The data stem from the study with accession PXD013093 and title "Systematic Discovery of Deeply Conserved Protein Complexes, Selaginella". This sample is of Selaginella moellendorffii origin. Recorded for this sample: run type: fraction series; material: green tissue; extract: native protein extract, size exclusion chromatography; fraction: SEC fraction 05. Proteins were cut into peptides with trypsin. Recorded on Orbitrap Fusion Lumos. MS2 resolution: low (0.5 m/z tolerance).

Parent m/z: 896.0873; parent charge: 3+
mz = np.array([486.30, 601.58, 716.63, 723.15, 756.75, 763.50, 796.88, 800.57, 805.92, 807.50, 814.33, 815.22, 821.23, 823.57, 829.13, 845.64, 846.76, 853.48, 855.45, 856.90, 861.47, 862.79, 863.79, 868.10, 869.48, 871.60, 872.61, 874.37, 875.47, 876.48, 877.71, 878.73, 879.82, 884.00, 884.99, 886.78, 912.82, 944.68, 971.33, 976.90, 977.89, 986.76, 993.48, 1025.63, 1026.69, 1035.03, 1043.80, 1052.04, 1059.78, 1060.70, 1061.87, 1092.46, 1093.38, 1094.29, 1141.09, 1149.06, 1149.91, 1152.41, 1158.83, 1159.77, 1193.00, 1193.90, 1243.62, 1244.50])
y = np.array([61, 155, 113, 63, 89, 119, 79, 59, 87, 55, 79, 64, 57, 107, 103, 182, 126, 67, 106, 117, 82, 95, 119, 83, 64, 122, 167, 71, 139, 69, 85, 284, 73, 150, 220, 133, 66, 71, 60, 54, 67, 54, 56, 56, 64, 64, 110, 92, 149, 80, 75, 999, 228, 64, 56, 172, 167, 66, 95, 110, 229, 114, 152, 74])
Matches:
1. SNTSNPTWNEHFIVDVEDPQTQK - 90%
Mods: none | Elemental formula: C116H172N32O42 | Error: +3.5 ppm | Neutral mass: 2685.240 Da
Peak assignments: y5 at 601.58; y6 at 716.63; y7 at 845.64; y8 at 944.68; y9 at 1059.78; y10 at 1158.83; y20++ at 1193.00; b8-NH3 at 871.60; b18++ or y17++ at 1043.80; y18++ or b19++ at 1092.46; y7 13C at 846.76; y9 13C at 1060.70